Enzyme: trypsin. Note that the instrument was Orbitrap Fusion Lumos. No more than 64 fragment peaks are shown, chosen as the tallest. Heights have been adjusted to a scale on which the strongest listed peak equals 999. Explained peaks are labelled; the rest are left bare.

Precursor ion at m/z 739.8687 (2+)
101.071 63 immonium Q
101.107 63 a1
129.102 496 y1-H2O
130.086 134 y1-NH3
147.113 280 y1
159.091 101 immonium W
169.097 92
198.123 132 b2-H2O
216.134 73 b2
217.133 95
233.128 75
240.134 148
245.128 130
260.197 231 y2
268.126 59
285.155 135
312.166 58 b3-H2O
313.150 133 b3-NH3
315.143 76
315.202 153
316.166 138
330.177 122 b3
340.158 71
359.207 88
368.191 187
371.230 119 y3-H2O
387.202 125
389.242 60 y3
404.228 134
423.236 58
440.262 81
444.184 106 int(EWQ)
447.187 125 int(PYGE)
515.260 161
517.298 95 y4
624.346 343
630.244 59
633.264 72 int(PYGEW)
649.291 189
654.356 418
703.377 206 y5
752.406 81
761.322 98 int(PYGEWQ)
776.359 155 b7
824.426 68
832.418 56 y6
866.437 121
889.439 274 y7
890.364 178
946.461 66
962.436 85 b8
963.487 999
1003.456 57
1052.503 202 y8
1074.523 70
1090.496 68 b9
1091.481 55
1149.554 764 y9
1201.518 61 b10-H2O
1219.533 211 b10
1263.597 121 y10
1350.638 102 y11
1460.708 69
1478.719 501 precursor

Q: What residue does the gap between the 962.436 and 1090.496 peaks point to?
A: The gap comes to 128.060. The residue that fits is glutamine (Q), residue mass 128.059.

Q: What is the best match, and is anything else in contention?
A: KSNPYGEWQEIK, probability 0.99

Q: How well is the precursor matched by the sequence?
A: Expected m/z 739.8673; deviation +1.8 ppm.